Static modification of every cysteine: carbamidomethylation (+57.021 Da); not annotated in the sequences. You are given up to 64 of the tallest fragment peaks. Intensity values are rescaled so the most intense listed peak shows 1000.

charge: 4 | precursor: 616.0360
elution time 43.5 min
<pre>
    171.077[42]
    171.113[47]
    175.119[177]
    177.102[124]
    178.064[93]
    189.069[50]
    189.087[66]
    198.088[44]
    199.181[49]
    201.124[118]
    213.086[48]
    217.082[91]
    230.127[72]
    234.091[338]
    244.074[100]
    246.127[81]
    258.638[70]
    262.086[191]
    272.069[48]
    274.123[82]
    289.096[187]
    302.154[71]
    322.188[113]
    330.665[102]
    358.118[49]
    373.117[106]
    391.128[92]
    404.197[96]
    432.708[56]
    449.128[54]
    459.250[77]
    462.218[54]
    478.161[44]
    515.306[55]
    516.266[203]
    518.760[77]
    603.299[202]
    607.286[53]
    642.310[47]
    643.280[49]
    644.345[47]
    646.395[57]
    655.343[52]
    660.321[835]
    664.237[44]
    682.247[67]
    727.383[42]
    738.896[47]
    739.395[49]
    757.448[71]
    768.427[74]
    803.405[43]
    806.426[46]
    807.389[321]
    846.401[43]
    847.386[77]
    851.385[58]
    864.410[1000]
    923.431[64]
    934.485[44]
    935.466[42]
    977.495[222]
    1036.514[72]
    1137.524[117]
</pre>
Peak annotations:
y(1) +R	175.119
y(2) +F	322.188
y(3) +H	459.250
y(3) 2+	230.127
y(4) +G	516.266
y(4) 2+	258.638
y(5) +S	603.299
y(5) 2+	302.154
y(6) +G	660.321
y(6) 2+	330.665
y(7) +F	807.389
y(7) 2+	404.197
y(8) +G	864.410
y(8) 2+	432.708
y(9) +L	977.495
y(10) +C	1137.524
b(2) +[Carbamyl]-MS	262.086
b(3) +E	391.128
b(4) +S	478.161
b(6) +GF	682.247
b(8) +KL	923.431
b(8) 2+	462.218
b(9) +L	1036.514
b(9) 2+	518.760
y(6)-H2O	642.310
y(8)-H2O	846.401
y(8)-NH3	847.386
b(2)-H2O	244.074
b(3)-H2O	373.117
b(6)-H2O	664.237
a(2)	234.091
LG internal	171.113
SE-CO internal	189.087
SE internal	217.082
LC-CO internal	246.127
LC internal	274.123
CQ internal	289.096
CQC internal	449.128
Sequence: [Carbamyl]-MSESGFKLLCQCLGFGSGHFR
Probability correct: 0.99
Mods: carbamylation on the N-terminus | Chemical formula: C106H161N31O31S3 | Precursor mass error: +0.5 ppm | Intensity explained: 79% | Bonds covered: 16 of 20 | Measured neutral mass: 2460.115 Da | Order not fixed by the main ion series: M1-S2, G5-F6, K7-L8, C10-Q11

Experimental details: The sample was prepared from Homo sapiens. Conditioned medium fractionated with 30 kDa and 3 kDa spin filters; cell lysate short SDS-PAGE and in-gel digestion; nanoUPLC C18 reversed phase coupled to a Q Exactive Plus, positive mode, top-12 HCD, label-free. Proteolysis: trypsin. The peptide ions were fragmented by HCD.